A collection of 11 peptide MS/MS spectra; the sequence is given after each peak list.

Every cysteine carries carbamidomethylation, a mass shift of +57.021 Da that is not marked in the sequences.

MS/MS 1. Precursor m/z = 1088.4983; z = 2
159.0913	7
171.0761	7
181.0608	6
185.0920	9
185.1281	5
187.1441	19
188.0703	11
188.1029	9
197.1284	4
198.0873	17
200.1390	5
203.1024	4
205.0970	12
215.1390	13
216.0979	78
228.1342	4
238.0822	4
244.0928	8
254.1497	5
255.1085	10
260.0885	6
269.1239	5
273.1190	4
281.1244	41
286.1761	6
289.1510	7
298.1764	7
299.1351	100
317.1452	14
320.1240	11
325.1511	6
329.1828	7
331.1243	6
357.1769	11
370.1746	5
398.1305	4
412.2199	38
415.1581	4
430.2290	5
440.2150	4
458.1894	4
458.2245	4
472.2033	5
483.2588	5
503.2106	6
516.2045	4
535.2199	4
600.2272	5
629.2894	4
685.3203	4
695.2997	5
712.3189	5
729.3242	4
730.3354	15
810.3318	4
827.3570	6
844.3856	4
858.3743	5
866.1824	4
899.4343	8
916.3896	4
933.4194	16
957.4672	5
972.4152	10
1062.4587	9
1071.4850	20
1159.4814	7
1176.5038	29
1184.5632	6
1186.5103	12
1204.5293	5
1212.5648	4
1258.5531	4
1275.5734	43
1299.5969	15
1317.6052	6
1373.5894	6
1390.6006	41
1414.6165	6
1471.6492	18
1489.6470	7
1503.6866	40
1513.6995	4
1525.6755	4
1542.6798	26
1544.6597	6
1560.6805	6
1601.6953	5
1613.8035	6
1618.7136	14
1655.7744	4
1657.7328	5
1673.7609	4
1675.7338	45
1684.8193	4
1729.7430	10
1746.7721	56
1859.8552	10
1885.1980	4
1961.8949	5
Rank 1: NTTIAGDIDVNERNQASGDW
Estimated confidence: 0.99
Chemical formula: C89H138N28O36
Intensity explained: 64%
Protein: Uncharacterized protein (C46A5.6, Q18650)
Protein's organism: Caenorhabditis elegans
Residues the ladder does not order: N1-T2, R13-Q15, A16-G18
Identified fragments: 205.0970 -> y1, 320.1240 -> y2, 535.2199 -> y5, 933.4194 -> y8, 1062.4587 -> y9, 1176.5038 -> y10, 1275.5734 -> y11, 1390.6006 -> y12, 1503.6866 -> y13, 1618.7136 -> y14, 1675.7338 -> y15, 1746.7721 -> y16, 1859.8552 -> y17, 216.0979 -> b2, 317.1452 -> b3, 430.2290 -> b4, 916.3896 -> y8-NH3, 1159.4814 -> y10-NH3, 1258.5531 -> y11-NH3, 629.2894 -> y11-H2O++, 1601.6953 -> y14-NH3, 1657.7328 -> y15-H2O, 1729.7430 -> y16-NH3, 198.0873 -> b2-H2O, 299.1351 -> b3-H2O, 412.2199 -> b4-H2O, 483.2588 -> b5-H2O, 188.1029 -> a2, 289.1510 -> a3, 185.0920 -> internal TT-H2O, 185.1281 -> internal IA, 187.1441 -> internal TI-CO, 197.1284 -> internal TI-H2O, 203.1024 -> internal TT, 215.1390 -> internal TI, 244.0928 -> internal NE, 260.0885 -> internal SGD, 286.1761 -> internal TIA, 331.1243 -> internal ASGD, 357.1769 -> internal IAGD, 458.1894 -> internal DVNE, 159.0913 -> immonium W

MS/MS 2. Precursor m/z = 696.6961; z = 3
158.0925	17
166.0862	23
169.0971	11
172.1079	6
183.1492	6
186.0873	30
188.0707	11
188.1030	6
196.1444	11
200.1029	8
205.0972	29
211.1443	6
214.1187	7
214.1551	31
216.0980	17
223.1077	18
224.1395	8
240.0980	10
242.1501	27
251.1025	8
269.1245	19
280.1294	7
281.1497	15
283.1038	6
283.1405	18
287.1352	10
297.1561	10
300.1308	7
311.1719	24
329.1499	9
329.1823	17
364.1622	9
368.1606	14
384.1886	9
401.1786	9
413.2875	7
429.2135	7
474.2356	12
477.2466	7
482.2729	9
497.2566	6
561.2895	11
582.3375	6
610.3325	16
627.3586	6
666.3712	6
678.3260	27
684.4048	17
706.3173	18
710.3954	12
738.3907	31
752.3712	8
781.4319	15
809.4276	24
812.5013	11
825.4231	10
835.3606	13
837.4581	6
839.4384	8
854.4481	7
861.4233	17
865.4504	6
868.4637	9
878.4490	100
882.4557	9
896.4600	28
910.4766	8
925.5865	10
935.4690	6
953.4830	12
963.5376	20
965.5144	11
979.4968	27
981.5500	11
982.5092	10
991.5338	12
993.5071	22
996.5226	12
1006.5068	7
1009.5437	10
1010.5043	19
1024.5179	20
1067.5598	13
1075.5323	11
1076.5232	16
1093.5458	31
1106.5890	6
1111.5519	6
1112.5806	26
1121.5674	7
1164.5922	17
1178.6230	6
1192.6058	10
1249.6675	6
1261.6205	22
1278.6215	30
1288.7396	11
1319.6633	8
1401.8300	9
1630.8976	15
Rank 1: KVNVSGVKIPEHINDEYF
Estimated confidence: 0.90
Chemical formula: C95H146N24O29
Intensity explained: 9%
Protein: Large ribosomal subunit protein eL6 (rpl-6, P47991)
Protein's organism: Caenorhabditis elegans
Residues the ladder does not order: K1-G6, P10-H12, N14-D15
Identified fragments: 166.0862 -> y1, 329.1499 -> y2, 752.3712 -> y12++, 684.4048 -> b7, 812.5013 -> b8, 925.5865 -> b9, 1288.7396 -> b12, 1401.8300 -> b13, 1630.8976 -> b15, 211.1443 -> b2-NH3, 953.4830 -> b17-NH3++

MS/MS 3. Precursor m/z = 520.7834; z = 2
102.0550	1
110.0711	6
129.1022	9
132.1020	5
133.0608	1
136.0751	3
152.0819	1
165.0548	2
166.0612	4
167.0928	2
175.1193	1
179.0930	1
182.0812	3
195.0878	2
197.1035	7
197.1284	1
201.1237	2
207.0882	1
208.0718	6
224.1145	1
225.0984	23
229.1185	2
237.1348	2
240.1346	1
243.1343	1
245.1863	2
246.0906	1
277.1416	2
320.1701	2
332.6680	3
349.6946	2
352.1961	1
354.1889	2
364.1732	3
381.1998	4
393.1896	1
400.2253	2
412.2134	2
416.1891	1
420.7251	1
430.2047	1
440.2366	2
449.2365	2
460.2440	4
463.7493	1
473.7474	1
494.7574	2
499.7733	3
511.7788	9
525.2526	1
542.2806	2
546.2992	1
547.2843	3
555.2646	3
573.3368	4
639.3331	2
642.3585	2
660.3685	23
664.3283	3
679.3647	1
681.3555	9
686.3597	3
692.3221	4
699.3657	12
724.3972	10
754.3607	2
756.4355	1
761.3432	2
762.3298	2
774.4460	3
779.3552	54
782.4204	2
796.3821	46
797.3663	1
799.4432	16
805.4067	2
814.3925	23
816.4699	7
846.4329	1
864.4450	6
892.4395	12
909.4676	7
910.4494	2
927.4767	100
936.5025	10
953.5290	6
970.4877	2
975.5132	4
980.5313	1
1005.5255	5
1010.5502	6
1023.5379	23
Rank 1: SHRSGRDLL
Estimated confidence: 0.99
Chemical formula: C42H73N17O14
Intensity explained: 47%
Protein: rRNA 2'-O-methyltransferase fibrillarin (fib-1, Q22053)
Protein's organism: Caenorhabditis elegans
Residues the ladder does not order: none
Identified fragments: 132.1020 -> y1, 245.1863 -> y2, 573.3368 -> y5, 660.3685 -> y6, 816.4699 -> y7, 953.5290 -> y8, 225.0984 -> b2, 381.1998 -> b3, 525.2526 -> b5, 681.3555 -> b6, 796.3821 -> b7, 909.4676 -> b8, 642.3585 -> y6-H2O, 799.4432 -> y7-NH3, 400.2253 -> y7-NH3++, 936.5025 -> y8-NH3, 207.0882 -> b2-H2O, 364.1732 -> b3-NH3, 664.3283 -> b6-NH3, 332.6680 -> b6-NH3++, 779.3552 -> b7-NH3, 892.4395 -> b8-NH3, 197.1035 -> a2, 511.7788 -> parent-H2O++, 201.1237 -> internal DL-CO, 229.1185 -> internal DL, 416.1891 -> internal SGRD, 110.0711 -> immonium H

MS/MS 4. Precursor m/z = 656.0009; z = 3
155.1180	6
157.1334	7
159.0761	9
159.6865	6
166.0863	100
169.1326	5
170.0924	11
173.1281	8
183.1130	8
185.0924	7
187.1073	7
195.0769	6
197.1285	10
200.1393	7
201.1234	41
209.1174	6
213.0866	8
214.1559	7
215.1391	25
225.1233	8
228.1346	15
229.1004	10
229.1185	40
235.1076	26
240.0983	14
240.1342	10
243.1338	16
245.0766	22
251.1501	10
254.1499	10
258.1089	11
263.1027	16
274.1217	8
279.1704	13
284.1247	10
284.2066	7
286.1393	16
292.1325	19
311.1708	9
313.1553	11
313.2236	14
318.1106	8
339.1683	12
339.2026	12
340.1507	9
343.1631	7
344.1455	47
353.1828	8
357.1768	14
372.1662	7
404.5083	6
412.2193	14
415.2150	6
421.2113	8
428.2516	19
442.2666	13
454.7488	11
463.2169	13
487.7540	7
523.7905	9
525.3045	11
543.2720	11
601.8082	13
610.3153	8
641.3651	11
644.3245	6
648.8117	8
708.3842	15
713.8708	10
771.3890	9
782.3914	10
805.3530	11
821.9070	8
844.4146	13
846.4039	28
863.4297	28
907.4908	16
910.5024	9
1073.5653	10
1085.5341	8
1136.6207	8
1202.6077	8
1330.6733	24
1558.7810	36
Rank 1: KAIEM(+15.99)EQKVEQLDEIF
Estimated confidence: 0.99
Chemical formula: C86H140N20O30S
Intensity explained: 31%
Protein: Vitellogenin-3 (vit-3, Q9N4J2)
Protein's organism: Caenorhabditis elegans
Residues the ladder does not order: K1-A2, M5-Q7, L12-D13
Identified fragments: 166.0863 -> y1, 279.1704 -> y2, 200.1393 -> b2, 313.2236 -> b3, 442.2666 -> b4, 846.4039 -> b7, 487.7540 -> b8++, 1073.5653 -> b9, 1202.6077 -> b10, 601.8082 -> b10++, 1330.6733 -> b11, 1558.7810 -> b13, 844.4146 -> b14++, 183.1130 -> b2-NH3, 525.3045 -> b5-CH4SO, 910.5024 -> b8-CH4SO, 713.8708 -> b12-NH3++, 339.1683 -> internal VEQ-H2O, 357.1768 -> internal VEQ

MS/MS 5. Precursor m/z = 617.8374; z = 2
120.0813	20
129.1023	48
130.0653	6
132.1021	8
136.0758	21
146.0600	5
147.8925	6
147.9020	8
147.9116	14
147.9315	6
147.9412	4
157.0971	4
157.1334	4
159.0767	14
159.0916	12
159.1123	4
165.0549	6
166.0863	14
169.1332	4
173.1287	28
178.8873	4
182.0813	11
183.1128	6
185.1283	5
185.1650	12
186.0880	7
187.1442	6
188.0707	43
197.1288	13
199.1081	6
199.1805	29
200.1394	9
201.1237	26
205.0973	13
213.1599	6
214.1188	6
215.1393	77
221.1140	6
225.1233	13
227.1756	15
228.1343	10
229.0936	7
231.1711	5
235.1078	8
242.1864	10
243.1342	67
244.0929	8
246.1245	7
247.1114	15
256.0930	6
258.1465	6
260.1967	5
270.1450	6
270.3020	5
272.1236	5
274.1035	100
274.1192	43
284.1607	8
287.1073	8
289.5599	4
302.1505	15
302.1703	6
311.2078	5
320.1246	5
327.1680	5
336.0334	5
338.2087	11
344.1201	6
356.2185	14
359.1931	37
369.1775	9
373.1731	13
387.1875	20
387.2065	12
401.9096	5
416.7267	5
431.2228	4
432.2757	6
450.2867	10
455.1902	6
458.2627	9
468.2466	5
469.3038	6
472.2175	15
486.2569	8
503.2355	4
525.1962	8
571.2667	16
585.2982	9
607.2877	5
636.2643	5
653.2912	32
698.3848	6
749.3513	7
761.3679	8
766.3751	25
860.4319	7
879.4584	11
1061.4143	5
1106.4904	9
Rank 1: ELIIIKNNDY
Estimated confidence: 0.99
Chemical formula: C56H91N13O18
Intensity explained: 26%
Protein: Uncharacterized protein (CELE_T21B10.4, Q22625)
Protein's organism: Caenorhabditis elegans
Residues the ladder does not order: E1-L2, N7-D9
Identified fragments: 182.0813 -> y1, 525.1962 -> y4, 653.2912 -> y5, 766.3751 -> y6, 879.4584 -> y7, 243.1342 -> b2, 356.2185 -> b3, 469.3038 -> b4, 636.2643 -> y5-NH3, 749.3513 -> y6-NH3, 225.1233 -> b2-H2O, 338.2087 -> b3-H2O, 215.1393 -> a2, 344.1201 -> internal NND, 472.2175 -> internal KNND, 136.0758 -> immonium Y

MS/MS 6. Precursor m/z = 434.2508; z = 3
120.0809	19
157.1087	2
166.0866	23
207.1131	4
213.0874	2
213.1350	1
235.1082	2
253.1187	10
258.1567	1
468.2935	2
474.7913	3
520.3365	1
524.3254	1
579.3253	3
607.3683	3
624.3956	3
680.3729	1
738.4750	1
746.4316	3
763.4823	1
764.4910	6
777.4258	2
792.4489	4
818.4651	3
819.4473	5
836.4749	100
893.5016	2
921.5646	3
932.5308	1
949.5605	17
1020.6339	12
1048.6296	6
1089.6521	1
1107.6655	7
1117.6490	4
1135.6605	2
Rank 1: RTPIRPDLVSF
Estimated confidence: 0.99
Chemical formula: C59H97N17O16
Intensity explained: 87%
Protein: Large ribosomal subunit protein uL4 (rpl-4, O02056)
Protein's organism: Caenorhabditis elegans
Residues the ladder does not order: R1-T2, P3-I4, P6-D7
Identified fragments: 166.0866 -> y1, 253.1187 -> y2, 258.1567 -> b2, 468.2935 -> b4, 624.3956 -> b5, 836.4749 -> b7, 949.5605 -> b8, 1048.6296 -> b9, 1135.6605 -> b10, 235.1082 -> y2-H2O, 607.3683 -> b5-NH3, 818.4651 -> b7-H2O, 819.4473 -> b7-NH3, 932.5308 -> b8-NH3, 1117.6490 -> b10-H2O, 921.5646 -> a8, 1020.6339 -> a9, 1107.6655 -> a10, 213.0874 -> internal PD, 579.3253 -> internal PIRPD, 120.0809 -> immonium F

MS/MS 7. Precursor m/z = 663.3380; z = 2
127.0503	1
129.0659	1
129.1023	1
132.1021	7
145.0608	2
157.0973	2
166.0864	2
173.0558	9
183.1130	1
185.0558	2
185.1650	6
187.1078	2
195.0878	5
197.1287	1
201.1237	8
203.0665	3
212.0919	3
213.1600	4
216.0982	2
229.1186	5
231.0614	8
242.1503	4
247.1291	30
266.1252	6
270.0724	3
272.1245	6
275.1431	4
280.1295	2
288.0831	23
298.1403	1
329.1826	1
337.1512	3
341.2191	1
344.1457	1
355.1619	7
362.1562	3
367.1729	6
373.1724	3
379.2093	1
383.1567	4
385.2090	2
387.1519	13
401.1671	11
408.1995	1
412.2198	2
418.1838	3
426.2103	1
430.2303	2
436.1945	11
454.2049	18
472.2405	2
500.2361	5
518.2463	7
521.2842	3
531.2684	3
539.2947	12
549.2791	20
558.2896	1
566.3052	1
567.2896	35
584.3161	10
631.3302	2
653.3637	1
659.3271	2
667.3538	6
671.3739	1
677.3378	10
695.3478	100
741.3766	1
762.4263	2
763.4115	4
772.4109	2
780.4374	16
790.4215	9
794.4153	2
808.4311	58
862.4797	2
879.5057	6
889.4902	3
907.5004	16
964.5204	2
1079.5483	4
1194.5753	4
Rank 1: HGATSIQLVGDDL
Estimated confidence: 0.99
Chemical formula: C56H92N16O21
Intensity explained: 87%
Protein: Enolase (enol-1, Q27527)
Protein's organism: Caenorhabditis elegans
Residues the ladder does not order: H1-G2
Identified fragments: 132.1021 -> y1, 247.1291 -> y2, 362.1562 -> y3, 518.2463 -> y5, 631.3302 -> y6, 195.0878 -> b2, 266.1252 -> b3, 367.1729 -> b4, 454.2049 -> b5, 567.2896 -> b6, 695.3478 -> b7, 808.4311 -> b8, 907.5004 -> b9, 964.5204 -> b10, 1079.5483 -> b11, 1194.5753 -> b12, 229.1186 -> y2-H2O, 344.1457 -> y3-H2O, 401.1671 -> y4-H2O, 500.2361 -> y5-H2O, 741.3766 -> y7-H2O, 436.1945 -> b5-H2O, 549.2791 -> b6-H2O, 275.1431 -> b6-H2O++, 677.3378 -> b7-H2O, 790.4215 -> b8-H2O, 889.4902 -> b9-H2O, 531.2684 -> b11-H2O++, 426.2103 -> a5, 539.2947 -> a6, 667.3538 -> a7, 780.4374 -> a8, 879.5057 -> a9, 129.0659 -> internal GA, 129.1023 -> internal VG-CO, 145.0608 -> internal GD-CO, 157.0973 -> internal VG, 173.0558 -> internal GD, 183.1130 -> internal SI-H2O, 185.1650 -> internal LV-CO, 201.1237 -> internal SI, 203.0665 -> internal DD-CO, 213.1600 -> internal LV, 231.0614 -> internal DD, 242.1503 -> internal IQ, 272.1245 -> internal VGD, 288.0831 -> internal GDD, 329.1826 -> internal SIQ, 341.2191 -> internal QLV, 385.2090 -> internal LVGD, 387.1519 -> internal VGDD, 430.2303 -> internal TSIQ

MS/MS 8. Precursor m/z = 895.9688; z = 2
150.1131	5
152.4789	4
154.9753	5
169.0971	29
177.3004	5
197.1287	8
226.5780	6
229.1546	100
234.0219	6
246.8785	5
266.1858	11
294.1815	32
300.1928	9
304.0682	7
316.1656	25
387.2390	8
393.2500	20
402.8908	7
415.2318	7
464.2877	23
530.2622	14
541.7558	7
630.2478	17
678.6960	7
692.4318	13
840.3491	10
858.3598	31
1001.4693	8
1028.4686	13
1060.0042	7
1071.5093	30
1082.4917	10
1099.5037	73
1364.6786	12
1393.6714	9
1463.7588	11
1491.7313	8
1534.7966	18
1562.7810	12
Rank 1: ERDNDIDGLAPPVVAPL
Estimated confidence: 0.90
Chemical formula: C78H127N21O27
Intensity explained: 68%
Protein: U5 small nuclear ribonucleoprotein 200 kDa helicase (snrp-200, Q9U2G0)
Protein's organism: Caenorhabditis elegans
Residues the ladder does not order: E1-D5, I6-D7, G8-L9, P11-V14, P16-L17
Identified fragments: 229.1546 -> y2, 300.1928 -> y3, 692.4318 -> y7, 630.2478 -> b5, 858.3598 -> b7, 1028.4686 -> b9, 1099.5037 -> b10, 1491.7313 -> b14, 1562.7810 -> b15, 840.3491 -> b7-H2O, 1071.5093 -> a10, 169.0971 -> internal AP, 197.1287 -> internal PV, 294.1815 -> internal PPV, 393.2500 -> internal PPVV, 464.2877 -> internal PPVVA

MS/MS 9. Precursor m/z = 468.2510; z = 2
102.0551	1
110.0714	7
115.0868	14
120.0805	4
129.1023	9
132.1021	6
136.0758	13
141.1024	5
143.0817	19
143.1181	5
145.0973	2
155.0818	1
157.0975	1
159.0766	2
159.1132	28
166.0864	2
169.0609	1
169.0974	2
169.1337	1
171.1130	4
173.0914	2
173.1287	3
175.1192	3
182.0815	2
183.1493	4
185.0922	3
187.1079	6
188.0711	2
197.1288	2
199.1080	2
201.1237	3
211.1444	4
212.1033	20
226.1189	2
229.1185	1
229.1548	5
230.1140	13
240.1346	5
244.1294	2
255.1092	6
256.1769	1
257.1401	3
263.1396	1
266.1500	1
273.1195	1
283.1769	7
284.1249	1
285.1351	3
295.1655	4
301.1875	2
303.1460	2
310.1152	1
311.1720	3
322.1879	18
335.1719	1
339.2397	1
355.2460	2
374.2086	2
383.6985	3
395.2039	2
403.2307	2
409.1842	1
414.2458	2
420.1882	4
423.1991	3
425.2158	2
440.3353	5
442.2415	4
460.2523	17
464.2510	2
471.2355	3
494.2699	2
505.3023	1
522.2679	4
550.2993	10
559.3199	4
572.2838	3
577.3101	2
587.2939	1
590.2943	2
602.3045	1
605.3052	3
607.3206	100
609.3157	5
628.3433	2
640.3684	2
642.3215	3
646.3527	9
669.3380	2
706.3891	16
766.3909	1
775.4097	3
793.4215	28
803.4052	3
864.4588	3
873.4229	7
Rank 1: AASVGIDRF
Estimated confidence: 0.99
Chemical formula: C41H66N12O13
Intensity explained: 60%
Protein: WD repeat-containing protein 74 (CELE_T06E6.1, O45757)
Protein's organism: Caenorhabditis elegans
Residues the ladder does not order: I6-D7
Identified fragments: 166.0864 -> y1, 322.1879 -> y2, 550.2993 -> y4, 607.3206 -> y5, 706.3891 -> y6, 793.4215 -> y7, 864.4588 -> y8, 143.0817 -> b2, 230.1140 -> b3, 420.1882 -> y3-NH3, 590.2943 -> y5-NH3, 775.4097 -> y7-H2O, 212.1033 -> b3-H2O, 311.1720 -> b4-H2O, 115.0868 -> a2, 129.1023 -> internal VG-CO, 143.1181 -> internal GI-CO, 157.0975 -> internal VG, 159.0766 -> internal AS, 159.1132 -> internal SV-CO, 169.0974 -> internal SV-H2O, 171.1130 -> internal GI, 187.1079 -> internal SV, 201.1237 -> internal ID-CO, 226.1189 -> internal SVG-H2O, 229.1185 -> internal ID, 244.1294 -> internal SVG, 442.2415 -> internal GIDR, 120.0805 -> immonium F

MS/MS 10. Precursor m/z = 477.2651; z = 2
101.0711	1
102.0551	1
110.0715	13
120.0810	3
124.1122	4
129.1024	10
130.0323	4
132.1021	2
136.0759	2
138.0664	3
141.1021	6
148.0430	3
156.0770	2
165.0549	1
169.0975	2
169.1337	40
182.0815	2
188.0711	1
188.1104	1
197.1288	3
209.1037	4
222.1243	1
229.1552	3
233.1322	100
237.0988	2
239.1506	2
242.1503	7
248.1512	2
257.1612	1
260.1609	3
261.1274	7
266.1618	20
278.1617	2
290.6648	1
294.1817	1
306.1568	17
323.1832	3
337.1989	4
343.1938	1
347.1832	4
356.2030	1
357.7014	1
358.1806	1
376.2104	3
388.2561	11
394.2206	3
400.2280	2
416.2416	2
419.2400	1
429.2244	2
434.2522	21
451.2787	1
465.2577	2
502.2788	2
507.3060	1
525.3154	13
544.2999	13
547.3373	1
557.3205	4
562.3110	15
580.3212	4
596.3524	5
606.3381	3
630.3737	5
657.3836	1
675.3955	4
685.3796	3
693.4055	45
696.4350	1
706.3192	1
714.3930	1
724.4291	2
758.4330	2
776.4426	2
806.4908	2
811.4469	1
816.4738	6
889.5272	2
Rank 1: M(+15.99)LPAHKQL
Estimated confidence: 0.99
Chemical formula: C42H72N12O11S
Intensity explained: 67%
Protein: Vitellogenin-6 (vit-6, P18948)
Protein's organism: Caenorhabditis elegans
Residues the ladder does not order: none
Identified fragments: 132.1021 -> y1, 260.1609 -> y2, 388.2561 -> y3, 525.3154 -> y4, 596.3524 -> y5, 693.4055 -> y6, 806.4908 -> y7, 261.1274 -> b2, 358.1806 -> b3, 242.1503 -> y2-H2O, 507.3060 -> y4-H2O, 197.1288 -> b2-CH4SO, 294.1817 -> b3-CH4SO, 502.2788 -> b5-CH4SO, 630.3737 -> b6-CH4SO, 758.4330 -> b7-CH4SO, 233.1322 -> a2, 141.1021 -> internal PA-CO, 169.0975 -> internal PA, 209.1037 -> internal AH, 257.1612 -> internal KQ, 266.1618 -> internal HK, 306.1568 -> internal PAH, 337.1989 -> internal AHK, 394.2206 -> internal HKQ, 419.2400 -> internal LPAH, 434.2522 -> internal PAHK, 465.2577 -> internal AHKQ, 562.3110 -> internal PAHKQ, 101.0711 -> immonium Q, 110.0715 -> immonium H

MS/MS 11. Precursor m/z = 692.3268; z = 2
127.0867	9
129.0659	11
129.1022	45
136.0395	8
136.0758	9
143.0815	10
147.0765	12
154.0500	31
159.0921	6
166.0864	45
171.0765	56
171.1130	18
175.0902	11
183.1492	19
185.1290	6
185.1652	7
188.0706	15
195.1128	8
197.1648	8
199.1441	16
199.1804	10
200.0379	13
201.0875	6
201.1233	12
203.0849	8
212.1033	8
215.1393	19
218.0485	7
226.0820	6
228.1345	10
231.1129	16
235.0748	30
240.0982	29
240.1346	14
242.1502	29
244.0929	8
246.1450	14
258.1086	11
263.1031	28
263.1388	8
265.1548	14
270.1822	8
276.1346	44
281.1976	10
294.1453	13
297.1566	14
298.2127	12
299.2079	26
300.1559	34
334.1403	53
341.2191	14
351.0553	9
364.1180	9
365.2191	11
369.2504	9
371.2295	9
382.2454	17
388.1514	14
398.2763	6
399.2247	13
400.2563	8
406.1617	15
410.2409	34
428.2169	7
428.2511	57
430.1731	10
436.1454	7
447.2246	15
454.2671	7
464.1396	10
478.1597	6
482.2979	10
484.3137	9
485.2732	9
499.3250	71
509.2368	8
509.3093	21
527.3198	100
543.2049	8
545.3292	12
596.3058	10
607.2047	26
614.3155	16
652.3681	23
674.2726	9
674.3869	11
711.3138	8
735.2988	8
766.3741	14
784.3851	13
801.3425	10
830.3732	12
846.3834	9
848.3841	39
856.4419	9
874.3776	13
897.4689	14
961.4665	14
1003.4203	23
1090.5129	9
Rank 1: SM(+15.99)ENEKLIEQF
Estimated confidence: 0.90
Chemical formula: C59H94N14O22S
Intensity explained: 21%
Residues the ladder does not order: S1-M2
Identified fragments: 166.0864 -> y1, 294.1453 -> y2, 235.0748 -> b2, 364.1180 -> b3, 478.1597 -> b4, 607.2047 -> b5, 735.2988 -> b6, 848.3841 -> b7, 961.4665 -> b8, 1090.5129 -> b9, 276.1346 -> y2-H2O, 406.1617 -> y3-NH3, 171.0765 -> b2-CH4SO, 543.2049 -> b5-CH4SO, 784.3851 -> b7-CH4SO, 830.3732 -> b7-H2O, 897.4689 -> b8-CH4SO

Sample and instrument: Biological source: Caenorhabditis elegans. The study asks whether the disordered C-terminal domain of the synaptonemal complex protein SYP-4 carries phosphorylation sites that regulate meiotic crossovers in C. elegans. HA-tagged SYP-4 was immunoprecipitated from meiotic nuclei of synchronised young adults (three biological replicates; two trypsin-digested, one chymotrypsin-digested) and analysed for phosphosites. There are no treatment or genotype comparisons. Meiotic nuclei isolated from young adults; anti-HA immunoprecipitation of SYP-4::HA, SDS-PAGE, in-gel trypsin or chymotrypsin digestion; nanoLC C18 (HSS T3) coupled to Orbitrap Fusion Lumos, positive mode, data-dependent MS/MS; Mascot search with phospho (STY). The peptides result from digestion with chymotrypsin.